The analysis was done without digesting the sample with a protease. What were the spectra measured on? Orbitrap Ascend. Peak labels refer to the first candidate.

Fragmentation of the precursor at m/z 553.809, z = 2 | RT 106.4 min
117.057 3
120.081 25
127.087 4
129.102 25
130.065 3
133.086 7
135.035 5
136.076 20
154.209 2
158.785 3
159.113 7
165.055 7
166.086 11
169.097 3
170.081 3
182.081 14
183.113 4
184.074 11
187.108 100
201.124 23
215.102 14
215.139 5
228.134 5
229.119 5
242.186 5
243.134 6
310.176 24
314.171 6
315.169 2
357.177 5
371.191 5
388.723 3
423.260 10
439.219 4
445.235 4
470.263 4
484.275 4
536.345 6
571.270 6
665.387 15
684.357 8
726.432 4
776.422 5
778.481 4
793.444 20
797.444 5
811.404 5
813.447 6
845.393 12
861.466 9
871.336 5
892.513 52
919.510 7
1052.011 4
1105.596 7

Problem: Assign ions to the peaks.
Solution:
* 182.081 = y1
* 310.176 = y2
* 423.260 = y3
* 536.345 = y4
* 665.387 = y5
* 793.444 = y6
* 892.513 = y7
* 215.102 = b2
* 314.171 = b3
* 571.270 = b5
* 684.357 = b6
* 797.444 = b7
* 776.422 = y6-17
* 187.108 = a2
* 215.139 = EL-28 internal
* 228.134 = VQ internal
* 242.186 = LK internal
* 243.134 = EL internal
* 357.177 = VQE internal
* 371.191 = QEL internal
* 470.263 = VQEL internal
* 484.275 = QELL internal
* 136.076 = imm Y

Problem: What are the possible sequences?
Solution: DVVQELLKY
Confidence in the match: very high

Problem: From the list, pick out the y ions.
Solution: y1, y2, y3, y4, y5, y6 and y7.

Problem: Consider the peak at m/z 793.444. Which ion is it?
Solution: The signal at m/z 793.444 is annotated y6: the last 6 residues (QELLKY), charge 1+.

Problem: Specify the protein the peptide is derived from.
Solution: Ubiquitin carboxyl-terminal hydrolase 36 (USP36, Q9P275), residues 1024 to 1032.